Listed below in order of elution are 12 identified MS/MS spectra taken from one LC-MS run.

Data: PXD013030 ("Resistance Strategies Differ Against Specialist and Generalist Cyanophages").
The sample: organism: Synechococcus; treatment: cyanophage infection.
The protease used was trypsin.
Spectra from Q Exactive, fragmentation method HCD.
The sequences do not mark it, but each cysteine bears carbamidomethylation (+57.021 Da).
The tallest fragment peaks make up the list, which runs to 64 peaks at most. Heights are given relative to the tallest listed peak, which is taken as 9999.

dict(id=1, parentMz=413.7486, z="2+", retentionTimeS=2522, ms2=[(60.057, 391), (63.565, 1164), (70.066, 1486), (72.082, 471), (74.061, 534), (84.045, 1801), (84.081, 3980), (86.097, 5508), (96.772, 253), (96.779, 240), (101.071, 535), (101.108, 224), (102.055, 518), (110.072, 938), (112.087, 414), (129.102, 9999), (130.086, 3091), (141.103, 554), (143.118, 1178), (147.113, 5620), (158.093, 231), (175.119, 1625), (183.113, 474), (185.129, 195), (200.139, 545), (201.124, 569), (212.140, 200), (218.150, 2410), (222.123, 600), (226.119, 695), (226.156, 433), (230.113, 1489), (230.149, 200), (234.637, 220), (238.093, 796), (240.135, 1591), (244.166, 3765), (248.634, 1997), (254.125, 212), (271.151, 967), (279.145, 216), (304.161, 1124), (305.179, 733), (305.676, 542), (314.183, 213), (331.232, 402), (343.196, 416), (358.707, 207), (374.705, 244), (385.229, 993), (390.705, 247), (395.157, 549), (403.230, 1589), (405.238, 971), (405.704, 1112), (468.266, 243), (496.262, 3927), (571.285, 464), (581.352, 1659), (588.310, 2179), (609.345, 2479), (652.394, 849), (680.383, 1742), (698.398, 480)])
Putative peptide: RNPQLAK
Certainty: very strong
Labelled peaks:
147.113  y1
218.150  y2
331.232  y3
230.149  y4^2
271.151  b2
496.262  b4
248.634  b4^2
609.345  b5
305.179  b5^2
680.383  b6
129.102  y1-18
130.086  y1-17
200.139  y2-18
201.124  y2-17
254.125  b2-17
468.266  a4
581.352  a5
405.238  precursor-17^2
70.066  immonium P
84.045  immonium Q-17
84.081  immonium K-17
86.097  immonium L/I
101.071  immonium Q
101.108  immonium K
112.087  immonium R-17

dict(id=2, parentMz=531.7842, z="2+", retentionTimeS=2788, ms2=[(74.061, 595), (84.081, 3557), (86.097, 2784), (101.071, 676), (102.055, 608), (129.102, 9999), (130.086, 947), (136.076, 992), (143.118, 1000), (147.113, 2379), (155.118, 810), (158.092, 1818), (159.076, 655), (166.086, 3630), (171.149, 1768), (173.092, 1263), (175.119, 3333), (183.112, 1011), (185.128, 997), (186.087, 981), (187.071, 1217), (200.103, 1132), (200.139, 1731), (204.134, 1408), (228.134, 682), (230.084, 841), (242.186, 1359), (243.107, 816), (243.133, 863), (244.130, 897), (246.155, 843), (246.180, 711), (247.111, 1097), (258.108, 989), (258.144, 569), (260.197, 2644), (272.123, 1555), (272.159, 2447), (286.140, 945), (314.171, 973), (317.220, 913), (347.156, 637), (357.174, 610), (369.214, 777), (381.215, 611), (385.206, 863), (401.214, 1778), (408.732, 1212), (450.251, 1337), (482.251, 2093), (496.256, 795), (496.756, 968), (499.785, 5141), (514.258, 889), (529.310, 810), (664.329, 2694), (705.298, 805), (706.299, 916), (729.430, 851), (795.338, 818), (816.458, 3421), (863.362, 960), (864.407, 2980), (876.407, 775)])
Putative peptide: VM(ox)SSLKPER
Certainty: very strong
Labelled peaks:
175.119  y1
401.214  y3
529.310  y4
729.430  y6
816.458  y7
408.732  y7^2
482.251  y8^2
247.111  b2
158.092  y1-17
450.251  y8-64^2
183.112  b2-64
357.174  b4-64
499.785  precursor-64^2
84.081  immonium K-17
86.097  immonium L/I
102.055  immonium E

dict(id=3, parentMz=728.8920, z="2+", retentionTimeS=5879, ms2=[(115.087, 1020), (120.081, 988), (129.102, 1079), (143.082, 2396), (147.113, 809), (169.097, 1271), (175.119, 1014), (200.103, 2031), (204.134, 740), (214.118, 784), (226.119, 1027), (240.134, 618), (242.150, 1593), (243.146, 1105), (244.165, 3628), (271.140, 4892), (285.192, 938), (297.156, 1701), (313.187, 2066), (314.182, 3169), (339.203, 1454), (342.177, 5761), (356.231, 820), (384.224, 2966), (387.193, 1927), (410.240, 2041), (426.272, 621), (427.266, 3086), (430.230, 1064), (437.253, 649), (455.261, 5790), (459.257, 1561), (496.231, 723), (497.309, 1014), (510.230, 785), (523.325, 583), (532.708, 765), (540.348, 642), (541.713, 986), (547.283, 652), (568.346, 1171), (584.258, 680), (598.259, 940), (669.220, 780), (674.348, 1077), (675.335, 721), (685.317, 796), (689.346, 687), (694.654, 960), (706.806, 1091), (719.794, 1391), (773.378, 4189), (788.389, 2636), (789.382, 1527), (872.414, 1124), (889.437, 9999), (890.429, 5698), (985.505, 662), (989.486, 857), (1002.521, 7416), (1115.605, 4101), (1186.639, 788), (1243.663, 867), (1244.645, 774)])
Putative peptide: AAAGALITNTNSQPK
Certainty: very strong
Labelled peaks:
147.113  y1
244.165  y2
459.257  y4
674.348  y6
788.389  y7
889.437  y8
1002.521  y9
1115.605  y10
1186.639  y11
1243.663  y12
143.082  b2
214.118  b3
271.140  b4
342.177  b5
455.261  b6
568.346  b7
129.102  y1-18
872.414  y8-17
437.253  b6-18
115.087  a2
243.146  a4
314.182  a5
427.266  a6
540.348  a7
200.103  internal-AAG
226.119  internal-QP
242.150  internal-GAL
313.187  internal-AGAL
430.230  internal-ITNT

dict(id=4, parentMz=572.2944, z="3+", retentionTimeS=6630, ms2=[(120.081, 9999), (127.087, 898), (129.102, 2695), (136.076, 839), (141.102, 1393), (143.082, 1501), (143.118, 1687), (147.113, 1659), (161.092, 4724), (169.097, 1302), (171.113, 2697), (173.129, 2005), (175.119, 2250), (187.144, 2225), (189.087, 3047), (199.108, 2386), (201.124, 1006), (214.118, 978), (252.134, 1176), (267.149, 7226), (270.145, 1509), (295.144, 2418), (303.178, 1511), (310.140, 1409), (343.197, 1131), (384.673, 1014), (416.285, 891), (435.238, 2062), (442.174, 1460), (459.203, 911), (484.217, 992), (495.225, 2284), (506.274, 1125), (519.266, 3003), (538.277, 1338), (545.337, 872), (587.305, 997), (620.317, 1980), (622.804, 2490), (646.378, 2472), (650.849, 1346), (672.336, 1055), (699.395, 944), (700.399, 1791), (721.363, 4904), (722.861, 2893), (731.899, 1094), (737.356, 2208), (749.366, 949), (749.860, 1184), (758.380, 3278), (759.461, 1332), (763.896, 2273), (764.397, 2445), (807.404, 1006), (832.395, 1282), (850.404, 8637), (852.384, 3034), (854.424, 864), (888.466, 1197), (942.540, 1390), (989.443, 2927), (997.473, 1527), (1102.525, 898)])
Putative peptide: TSPEHASVM(ox)ITEAVVK
Certainty: very strong
Labelled peaks:
147.113  y1
173.129  y3^2
416.285  y4
646.378  y6
759.461  y7
650.849  y12^2
763.896  y14^2
189.087  b2
129.102  y1-18
731.899  y14-64^2
161.092  a2
764.397  y14^2+i
Probable second peptide in the scan: FFETNAPYR, charge 2, m/z 572.78; its peaks: y1 175.119, b2 295.144, y3 435.238, y4 506.274, y5 620.317, y6 721.363, y7 850.404, y8 997.473

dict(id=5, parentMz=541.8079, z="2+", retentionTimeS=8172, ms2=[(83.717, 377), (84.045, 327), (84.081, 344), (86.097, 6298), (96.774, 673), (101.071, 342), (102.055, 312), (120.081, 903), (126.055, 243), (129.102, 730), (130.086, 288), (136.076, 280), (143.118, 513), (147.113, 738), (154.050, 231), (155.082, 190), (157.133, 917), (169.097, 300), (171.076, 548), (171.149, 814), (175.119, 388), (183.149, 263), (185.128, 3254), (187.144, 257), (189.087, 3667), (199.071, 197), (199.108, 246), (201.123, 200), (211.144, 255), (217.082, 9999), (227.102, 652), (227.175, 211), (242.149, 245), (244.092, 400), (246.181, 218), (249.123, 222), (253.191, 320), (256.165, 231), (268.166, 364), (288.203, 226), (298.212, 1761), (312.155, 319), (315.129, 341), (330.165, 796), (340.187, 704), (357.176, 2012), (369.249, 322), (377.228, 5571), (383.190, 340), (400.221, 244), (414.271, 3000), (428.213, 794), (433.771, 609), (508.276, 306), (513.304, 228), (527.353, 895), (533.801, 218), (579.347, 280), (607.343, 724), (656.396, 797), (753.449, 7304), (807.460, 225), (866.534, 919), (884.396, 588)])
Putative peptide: SELPELPAVK
Certainty: very strong
Labelled peaks:
147.113  y1
246.181  y2
414.271  y4
527.353  y5
656.396  y6
753.449  y7
377.228  y7^2
866.534  y8
433.771  y8^2
217.082  b2
330.165  b3
129.102  y1-18
130.086  y1-17
199.071  b2-18
312.155  b3-18
189.087  a2
169.097  internal-PA
183.149  internal-LP-28
199.108  internal-PE-28
211.144  internal-LP
227.102  internal-PE
268.166  internal-PAV
340.187  internal-ELP
508.276  internal-PELPA
607.343  internal-PELPAV
84.045  immonium E-18
84.081  immonium K-17
86.097  immonium L/I
102.055  immonium E

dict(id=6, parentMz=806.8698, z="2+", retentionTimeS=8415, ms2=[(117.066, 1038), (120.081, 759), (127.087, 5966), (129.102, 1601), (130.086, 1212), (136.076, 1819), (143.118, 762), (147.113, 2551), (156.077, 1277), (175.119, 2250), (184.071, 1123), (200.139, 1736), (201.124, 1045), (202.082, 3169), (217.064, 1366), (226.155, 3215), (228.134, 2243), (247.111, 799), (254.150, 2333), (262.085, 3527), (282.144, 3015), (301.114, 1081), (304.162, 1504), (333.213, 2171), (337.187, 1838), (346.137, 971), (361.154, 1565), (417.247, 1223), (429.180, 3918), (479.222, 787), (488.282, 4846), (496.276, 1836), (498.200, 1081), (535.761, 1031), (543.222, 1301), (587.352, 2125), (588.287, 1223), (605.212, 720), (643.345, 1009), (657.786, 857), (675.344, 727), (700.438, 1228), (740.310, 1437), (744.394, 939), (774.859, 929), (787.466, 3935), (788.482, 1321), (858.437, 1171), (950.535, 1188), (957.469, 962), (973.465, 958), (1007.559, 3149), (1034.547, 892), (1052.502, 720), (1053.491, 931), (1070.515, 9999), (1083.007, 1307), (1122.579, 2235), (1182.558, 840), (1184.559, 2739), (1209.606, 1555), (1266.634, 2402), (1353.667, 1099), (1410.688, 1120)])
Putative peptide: (pyro)-QAVM(ox)NPDNTFYSVK
Certainty: very strong
Labelled peaks:
147.113  y1
333.213  y3
496.276  y4
643.345  y5
744.394  y6
858.437  y7
973.465  y8
1070.515  y9
535.761  y9^2
1184.559  y10
282.144  b3
429.180  b4
543.222  b5
129.102  y1-18
130.086  y1-17
1052.502  y9-18
1053.491  y9-17
657.786  y11-17^2
479.222  b5-64
254.150  a3
361.154  internal-VM(ox)N
120.081  immonium F
136.076  immonium Y

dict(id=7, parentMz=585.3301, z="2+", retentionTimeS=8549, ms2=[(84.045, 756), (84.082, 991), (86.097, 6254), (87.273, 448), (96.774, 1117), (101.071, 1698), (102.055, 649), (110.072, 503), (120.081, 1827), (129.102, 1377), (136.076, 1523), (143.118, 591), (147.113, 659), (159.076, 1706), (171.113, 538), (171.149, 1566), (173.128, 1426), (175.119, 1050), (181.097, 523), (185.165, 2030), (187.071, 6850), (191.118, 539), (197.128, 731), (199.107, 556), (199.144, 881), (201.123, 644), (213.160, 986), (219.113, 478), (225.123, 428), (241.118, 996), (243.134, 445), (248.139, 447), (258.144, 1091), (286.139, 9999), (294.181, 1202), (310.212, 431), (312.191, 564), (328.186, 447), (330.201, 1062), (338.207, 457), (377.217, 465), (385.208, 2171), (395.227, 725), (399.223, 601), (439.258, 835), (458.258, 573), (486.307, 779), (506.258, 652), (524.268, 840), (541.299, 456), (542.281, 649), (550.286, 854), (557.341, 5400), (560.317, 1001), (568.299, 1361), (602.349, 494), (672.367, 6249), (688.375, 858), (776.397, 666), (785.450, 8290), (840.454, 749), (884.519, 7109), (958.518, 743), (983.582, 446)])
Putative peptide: DAVVLDARPTL
Certainty: very strong
Labelled peaks:
330.201  y3
486.307  y4
557.341  y5
672.367  y6
785.450  y7
884.519  y8
983.582  y9
187.071  b2
286.139  b3
385.208  b4
840.454  b8
312.191  y3-18
159.076  a2
258.144  a3
143.118  internal-AV-28
171.113  internal-AV
171.149  internal-VV-28
181.097  internal-PT-18
185.165  internal-VL-28
199.107  internal-PT
199.144  internal-VV
213.160  internal-VL
328.186  internal-VLD
399.223  internal-VLDA
86.097  immonium L/I

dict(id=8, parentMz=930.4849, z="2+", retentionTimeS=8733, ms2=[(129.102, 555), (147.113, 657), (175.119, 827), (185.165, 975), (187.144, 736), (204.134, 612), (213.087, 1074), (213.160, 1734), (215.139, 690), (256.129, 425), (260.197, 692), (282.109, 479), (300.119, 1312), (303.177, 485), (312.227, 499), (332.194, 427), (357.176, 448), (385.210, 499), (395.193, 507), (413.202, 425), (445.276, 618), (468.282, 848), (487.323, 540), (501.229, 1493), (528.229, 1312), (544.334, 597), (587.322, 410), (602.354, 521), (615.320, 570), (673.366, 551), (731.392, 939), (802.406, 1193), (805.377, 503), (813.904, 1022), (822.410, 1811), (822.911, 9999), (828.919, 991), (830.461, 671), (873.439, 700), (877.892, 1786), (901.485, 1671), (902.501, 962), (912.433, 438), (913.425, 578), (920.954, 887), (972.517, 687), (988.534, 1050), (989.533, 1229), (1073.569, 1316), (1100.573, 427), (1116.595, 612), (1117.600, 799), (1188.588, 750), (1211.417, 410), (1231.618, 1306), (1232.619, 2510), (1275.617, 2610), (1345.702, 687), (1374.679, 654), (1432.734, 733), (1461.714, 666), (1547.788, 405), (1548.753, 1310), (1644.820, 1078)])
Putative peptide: IVVSSVSDTAVEEQLQR
Certainty: strong
Labelled peaks:
175.119  y1
303.177  y2
673.366  y5
802.406  y6
901.485  y7
972.517  y8
1073.569  y9
1188.588  y10
1275.617  y11
1374.679  y12
1461.714  y13
1548.753  y14
213.160  b2
312.227  b3
468.282  b5-18
185.165  a2
Probable second peptide in the scan: LTPDSIDQSAVEDQVIK, charge 2, m/z 929.48; its peaks: y1 147.113, b2 215.139, y2 260.197, y4 487.323, y5 602.354, y6 731.392, y7 830.461, y9 988.534, y10 1116.595, y11 1231.618

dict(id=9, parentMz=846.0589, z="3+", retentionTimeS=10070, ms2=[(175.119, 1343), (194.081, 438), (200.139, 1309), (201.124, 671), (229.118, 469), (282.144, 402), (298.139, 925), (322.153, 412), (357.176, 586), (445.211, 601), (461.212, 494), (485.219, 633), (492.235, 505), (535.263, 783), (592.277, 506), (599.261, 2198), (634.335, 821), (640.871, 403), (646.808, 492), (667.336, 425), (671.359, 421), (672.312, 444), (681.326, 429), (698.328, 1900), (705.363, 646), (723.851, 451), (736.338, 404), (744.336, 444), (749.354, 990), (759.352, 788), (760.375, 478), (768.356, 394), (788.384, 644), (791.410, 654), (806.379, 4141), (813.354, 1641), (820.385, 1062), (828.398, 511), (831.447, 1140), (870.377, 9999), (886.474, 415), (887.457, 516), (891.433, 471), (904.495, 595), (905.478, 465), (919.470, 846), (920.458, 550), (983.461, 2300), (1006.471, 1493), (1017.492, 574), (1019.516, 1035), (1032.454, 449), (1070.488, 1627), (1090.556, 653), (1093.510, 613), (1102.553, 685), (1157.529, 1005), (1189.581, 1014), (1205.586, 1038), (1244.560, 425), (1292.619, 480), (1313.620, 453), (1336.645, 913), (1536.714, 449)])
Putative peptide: AKPAEFFLDADSSSSLGDVNYM(ox)R
Certainty: very strong
Labelled peaks:
175.119  y1
322.153  y2
485.219  y3
599.261  y4
698.328  y5
813.354  y6
870.377  y7
983.461  y8
492.235  y8^2
1070.488  y9
1157.529  y10
1244.560  y11
200.139  b2
791.410  b7
904.495  b8
1019.516  b9
1090.556  b10
1205.586  b11
1292.619  b12
646.808  b12^2
535.263  y4-64
634.335  y5-64
749.354  y6-64
806.379  y7-64
886.474  b8-18
887.457  b8-17
681.326  b13-18^2
768.356  b15-18^2
201.124  internal-SL
298.139  internal-PAE
445.211  internal-PAEF
592.277  internal-PAEFF
705.363  internal-PAEFFL
Probable second peptide in the scan: DLQFSSQVEVVDGNR, charge 2, m/z 846.91; its peaks: b2 229.118, b3 357.176, y4 461.212, y7 788.384, y10 1102.553, y11 1189.581, y12 1336.645

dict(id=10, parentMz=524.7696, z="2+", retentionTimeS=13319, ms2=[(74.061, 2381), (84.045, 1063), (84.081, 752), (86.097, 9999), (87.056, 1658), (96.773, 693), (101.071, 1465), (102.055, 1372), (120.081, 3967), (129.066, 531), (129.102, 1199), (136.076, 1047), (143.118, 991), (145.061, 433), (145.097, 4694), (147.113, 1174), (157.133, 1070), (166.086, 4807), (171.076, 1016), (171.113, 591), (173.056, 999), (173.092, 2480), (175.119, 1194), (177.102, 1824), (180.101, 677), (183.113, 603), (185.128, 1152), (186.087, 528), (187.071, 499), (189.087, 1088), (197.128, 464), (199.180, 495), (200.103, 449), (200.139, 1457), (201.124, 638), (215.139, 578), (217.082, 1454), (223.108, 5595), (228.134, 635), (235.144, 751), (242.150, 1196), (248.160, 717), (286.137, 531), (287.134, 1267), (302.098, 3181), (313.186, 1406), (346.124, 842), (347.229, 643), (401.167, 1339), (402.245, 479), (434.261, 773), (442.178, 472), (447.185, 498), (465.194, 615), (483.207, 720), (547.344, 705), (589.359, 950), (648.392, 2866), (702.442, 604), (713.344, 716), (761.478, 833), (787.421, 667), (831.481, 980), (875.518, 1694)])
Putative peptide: DGEVLQALGF
Certainty: very strong
Labelled peaks:
166.086  y1
223.108  y2
173.056  b2
302.098  b3
401.167  b4
713.344  b7
145.061  a2
242.150  internal-ALG
286.137  internal-GEV
313.186  internal-LQA
84.045  immonium E-18
86.097  immonium L/I
101.071  immonium Q
102.055  immonium E
120.081  immonium F
Probable second peptide in the scan: TANITLSVTK, charge 2, m/z 524.31; its peaks: y1 147.113, b2 173.092, y2 248.160, b3 287.134, y3 347.229, y4 434.261, y5 547.344, y6 648.392, y7 761.478, y8 875.518

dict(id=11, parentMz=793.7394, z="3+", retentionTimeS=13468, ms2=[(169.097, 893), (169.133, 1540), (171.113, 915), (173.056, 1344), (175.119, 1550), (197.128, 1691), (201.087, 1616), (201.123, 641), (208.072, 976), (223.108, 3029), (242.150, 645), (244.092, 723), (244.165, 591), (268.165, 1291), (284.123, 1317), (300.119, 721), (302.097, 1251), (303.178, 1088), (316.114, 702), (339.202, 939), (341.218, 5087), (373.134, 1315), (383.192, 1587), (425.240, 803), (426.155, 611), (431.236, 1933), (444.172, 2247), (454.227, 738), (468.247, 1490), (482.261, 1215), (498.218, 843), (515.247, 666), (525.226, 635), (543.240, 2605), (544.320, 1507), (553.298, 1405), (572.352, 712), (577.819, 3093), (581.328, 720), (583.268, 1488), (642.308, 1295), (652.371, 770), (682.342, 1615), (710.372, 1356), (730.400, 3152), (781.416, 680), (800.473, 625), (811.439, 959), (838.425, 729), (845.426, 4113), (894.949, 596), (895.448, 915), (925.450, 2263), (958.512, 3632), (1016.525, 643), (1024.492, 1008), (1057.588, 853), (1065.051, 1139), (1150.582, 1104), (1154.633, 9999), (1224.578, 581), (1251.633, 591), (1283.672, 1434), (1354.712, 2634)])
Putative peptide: GDEAAVVDPAVAEPVIDWLQQR at M+1
Certainty: strong
Labelled peaks:
175.119  y1
303.178  y2
431.236  y3
544.320  y4
730.400  y5
845.426  y6
958.512  y7
1057.588  y8
1154.633  y9
577.819  y9^2
1283.672  y10
1354.712  y11
811.439  y14^2
173.056  b2
302.097  b3
373.134  b4
444.172  b5
543.240  b6
642.308  b7
1024.492  b11
1224.578  b13
525.226  b6-18
515.247  a6
169.097  internal-PA
169.133  internal-PV-28
171.113  internal-AV
197.128  internal-PV
201.087  internal-EA
242.150  internal-LQ
268.165  internal-PAV
284.123  internal-DPA
316.114  internal-DEA
339.202  internal-PAVA
341.218  internal-AAVV
383.192  internal-VDPA
425.240  internal-PVID
468.247  internal-PAVAE

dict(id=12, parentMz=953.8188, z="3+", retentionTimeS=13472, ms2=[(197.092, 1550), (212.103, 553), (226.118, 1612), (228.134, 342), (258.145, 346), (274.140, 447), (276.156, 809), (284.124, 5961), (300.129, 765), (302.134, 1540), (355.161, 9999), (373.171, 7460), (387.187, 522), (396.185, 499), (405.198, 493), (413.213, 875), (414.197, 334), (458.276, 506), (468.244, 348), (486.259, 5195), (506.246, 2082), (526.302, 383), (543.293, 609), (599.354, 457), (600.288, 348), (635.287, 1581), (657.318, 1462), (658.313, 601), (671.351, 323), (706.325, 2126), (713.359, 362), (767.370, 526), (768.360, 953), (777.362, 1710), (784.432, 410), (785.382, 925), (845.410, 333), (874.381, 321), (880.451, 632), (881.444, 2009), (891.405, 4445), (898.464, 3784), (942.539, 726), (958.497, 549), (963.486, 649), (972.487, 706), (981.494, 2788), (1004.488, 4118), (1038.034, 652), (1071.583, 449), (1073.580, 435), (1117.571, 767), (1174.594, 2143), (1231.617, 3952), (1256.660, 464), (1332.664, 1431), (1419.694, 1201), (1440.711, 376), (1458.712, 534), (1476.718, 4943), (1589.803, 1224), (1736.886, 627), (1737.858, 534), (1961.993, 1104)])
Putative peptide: (ac)-TASALNGQLPQFIGSTGGLLNAAETEEK
Certainty: very strong
Labelled peaks:
276.156  y2
405.198  y3
506.246  y4
635.287  y5
706.325  y6
777.362  y7
891.405  y8
1004.488  y9
1117.571  y10
1174.594  y11
1231.617  y12
1332.664  y13
1419.694  y14
1476.718  y15
1589.803  y16
1961.993  y19
981.494  y19^2
1038.034  y20^2
302.134  b3
373.171  b4
486.259  b5
657.318  b7
785.382  b8
898.464  b9
258.145  y2-18
387.187  y3-18
874.381  y8-17
1458.712  y15-18
972.487  y19-18^2
197.092  b2-18
284.124  b3-18
355.161  b4-18
468.244  b5-18
767.370  b8-18
880.451  b9-18
881.444  b9-17
274.140  a3
226.118  internal-PQ
228.134  internal-LN
300.129  internal-NGQ
413.213  internal-LNGQ
543.293  internal-PQFIG